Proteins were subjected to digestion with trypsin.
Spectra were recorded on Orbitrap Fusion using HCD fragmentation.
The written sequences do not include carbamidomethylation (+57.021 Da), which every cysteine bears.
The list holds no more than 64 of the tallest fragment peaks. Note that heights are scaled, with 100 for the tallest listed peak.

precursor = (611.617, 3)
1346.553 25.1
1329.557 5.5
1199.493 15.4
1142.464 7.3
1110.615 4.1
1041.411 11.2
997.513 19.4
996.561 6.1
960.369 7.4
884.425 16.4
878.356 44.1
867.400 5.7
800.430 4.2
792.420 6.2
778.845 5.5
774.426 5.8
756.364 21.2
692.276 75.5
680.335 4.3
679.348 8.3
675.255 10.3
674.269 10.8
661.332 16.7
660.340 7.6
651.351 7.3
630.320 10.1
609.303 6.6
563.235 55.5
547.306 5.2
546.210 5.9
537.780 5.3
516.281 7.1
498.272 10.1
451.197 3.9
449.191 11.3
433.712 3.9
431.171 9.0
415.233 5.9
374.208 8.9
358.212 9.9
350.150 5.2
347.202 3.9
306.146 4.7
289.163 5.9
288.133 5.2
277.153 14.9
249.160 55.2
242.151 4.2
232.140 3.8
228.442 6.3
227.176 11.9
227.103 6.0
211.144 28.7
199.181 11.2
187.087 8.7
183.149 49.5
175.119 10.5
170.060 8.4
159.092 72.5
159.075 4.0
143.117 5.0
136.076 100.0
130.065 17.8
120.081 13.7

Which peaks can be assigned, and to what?
m/z 120.081: imm. F
m/z 136.076: imm. Y
m/z 159.075: internal GT
m/z 159.092: imm. W
m/z 175.119: y1
m/z 183.149: internal PI-CO
m/z 211.144: internal PI
m/z 249.160: a2
m/z 277.153: b2
m/z 288.133: internal FGT-H2O
m/z 289.163: y2
m/z 306.146: internal FGT
m/z 350.150: internal YW
m/z 358.212: internal PIF
m/z 374.208: b3
m/z 415.233: internal PIFG
m/z 431.171: y6-NH3++
m/z 449.191: y3
m/z 451.197: internal TYW
m/z 516.281: internal PIFGT
m/z 546.210: y4-NH3
m/z 563.235: y4
m/z 674.269: y5-H2O
m/z 675.255: y5-NH3
m/z 692.276: y5
m/z 774.426: b7-H2O
m/z 778.845: y12++
m/z 792.420: b7
m/z 878.356: y6
m/z 1041.411: y7
m/z 1142.464: y8
m/z 1199.493: y9
m/z 1329.557: y10-NH3
m/z 1346.553: y10

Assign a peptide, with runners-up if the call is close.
{"IYPIFGTYWENCNR": 0.99}

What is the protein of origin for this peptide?
Tubulointerstitial nephritis antigen-like (Tinagl1, Q9EQT5), residues 110 to 123.